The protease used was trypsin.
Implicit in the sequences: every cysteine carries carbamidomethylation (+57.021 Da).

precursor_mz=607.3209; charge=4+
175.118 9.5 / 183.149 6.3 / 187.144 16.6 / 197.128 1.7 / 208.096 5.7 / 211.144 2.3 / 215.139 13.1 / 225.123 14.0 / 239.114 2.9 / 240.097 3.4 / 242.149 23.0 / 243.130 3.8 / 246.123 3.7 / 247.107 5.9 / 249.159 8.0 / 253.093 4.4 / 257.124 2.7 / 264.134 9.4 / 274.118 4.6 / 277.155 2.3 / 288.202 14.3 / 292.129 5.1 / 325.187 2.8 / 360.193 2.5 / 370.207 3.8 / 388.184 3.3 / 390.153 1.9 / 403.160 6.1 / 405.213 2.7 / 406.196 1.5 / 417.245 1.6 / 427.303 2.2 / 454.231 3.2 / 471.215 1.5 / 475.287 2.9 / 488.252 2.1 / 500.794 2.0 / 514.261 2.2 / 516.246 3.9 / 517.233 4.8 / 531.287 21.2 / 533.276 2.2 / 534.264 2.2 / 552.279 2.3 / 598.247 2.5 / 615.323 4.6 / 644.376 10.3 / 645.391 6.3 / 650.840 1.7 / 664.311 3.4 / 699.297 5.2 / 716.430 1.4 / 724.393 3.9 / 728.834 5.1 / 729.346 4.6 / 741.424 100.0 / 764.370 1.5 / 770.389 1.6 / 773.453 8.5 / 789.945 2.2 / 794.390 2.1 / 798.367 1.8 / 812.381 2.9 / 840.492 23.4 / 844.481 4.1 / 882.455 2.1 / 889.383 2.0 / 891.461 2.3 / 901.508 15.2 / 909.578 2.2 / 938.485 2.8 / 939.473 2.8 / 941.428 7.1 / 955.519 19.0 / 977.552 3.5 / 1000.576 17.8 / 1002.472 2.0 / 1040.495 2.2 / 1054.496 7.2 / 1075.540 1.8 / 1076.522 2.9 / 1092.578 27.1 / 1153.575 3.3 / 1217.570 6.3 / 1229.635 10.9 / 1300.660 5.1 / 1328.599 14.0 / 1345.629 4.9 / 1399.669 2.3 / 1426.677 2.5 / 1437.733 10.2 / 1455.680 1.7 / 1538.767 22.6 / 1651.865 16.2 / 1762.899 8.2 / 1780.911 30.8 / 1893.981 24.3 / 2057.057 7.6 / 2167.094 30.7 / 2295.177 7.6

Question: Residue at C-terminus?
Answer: R (arginine).

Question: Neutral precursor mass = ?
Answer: Using (m/z − 1.00728) × 4, the mass is 2425.254 Da.

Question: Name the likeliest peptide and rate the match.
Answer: LQQYIEITHAHHDVPLNELR (prob. 99%)

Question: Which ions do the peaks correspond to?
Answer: y1 at 175.118; int(PL-CO) at 183.149; int(VP) at 197.128; int(PL) at 211.144; b2-NH3 at 225.123; int(TH) at 239.114; b2 at 242.149; int(YI-CO) at 249.159; int(HD) at 253.093; int(QQ) at 257.124; int(QY-CO) at 264.134; int(YI) at 277.155; y2 at 288.202; int(QY) at 292.129; int(PLN) at 325.187; b3 at 370.207; int(YIE-H2O) at 388.184; int(HHD) at 390.153; int(QYI) at 405.213; int(YIE) at 406.196; y3 at 417.245; int(PLNE) at 454.231; y4-NH3 at 514.261; b4-NH3 at 516.246; y4 at 531.287; b4 at 533.276; y10 2+ at 615.323; y5 at 644.376; y11 2+ at 650.840; y6-NH3 at 724.393; y6 at 741.424; y7 at 840.492; y8-NH3 at 938.485; y8 at 955.519; y9 at 1092.578; y10 at 1229.635; y12 at 1437.733; y13 at 1538.767; y14 at 1651.865; y15-H2O at 1762.899; y15 at 1780.911; y16 at 1893.981; y17 at 2057.057; y18-H2O at 2167.094; y19-H2O at 2295.177
Another precursor seems to contribute: TIVGAGAGIGLSAK, charge 2, m/z 607.86; its peaks: b2 at 215.139; y5 at 475.287; y7 at 645.391; y8 at 716.430; y9 at 773.453; y11 at 901.508; y12 at 1000.576